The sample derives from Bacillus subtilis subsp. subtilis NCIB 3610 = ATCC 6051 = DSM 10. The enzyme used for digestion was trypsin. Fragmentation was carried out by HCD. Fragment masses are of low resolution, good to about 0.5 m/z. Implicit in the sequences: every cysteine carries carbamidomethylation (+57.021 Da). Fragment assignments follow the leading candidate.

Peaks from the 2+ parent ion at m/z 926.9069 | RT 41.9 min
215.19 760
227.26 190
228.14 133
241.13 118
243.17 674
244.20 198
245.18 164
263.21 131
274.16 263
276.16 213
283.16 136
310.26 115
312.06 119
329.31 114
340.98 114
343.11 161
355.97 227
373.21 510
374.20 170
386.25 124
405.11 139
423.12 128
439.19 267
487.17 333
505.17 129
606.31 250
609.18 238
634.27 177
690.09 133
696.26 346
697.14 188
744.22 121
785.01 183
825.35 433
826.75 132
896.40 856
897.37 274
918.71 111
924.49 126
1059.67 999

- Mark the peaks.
  276.16 y2 +TR, 439.19 y3 +Y, 609.18 y5 +GL, 696.26 y6 +S, 825.35 y7 +E, 896.40 y8 +A, 1059.67 y9 +Y, 243.17 b2 +LE, 487.17 b4 +ED, 634.27 b5 +F, 215.19 a2, 606.31 a5, 697.14 y6+i, 897.37 y8+i

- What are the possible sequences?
  1. LEEDFCYAESGLYTR (confident, 99%)

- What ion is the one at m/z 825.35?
  You are looking at y7 at m/z 825.35, which corresponds to the last 7 residues (ESGLYTR), charge 1+.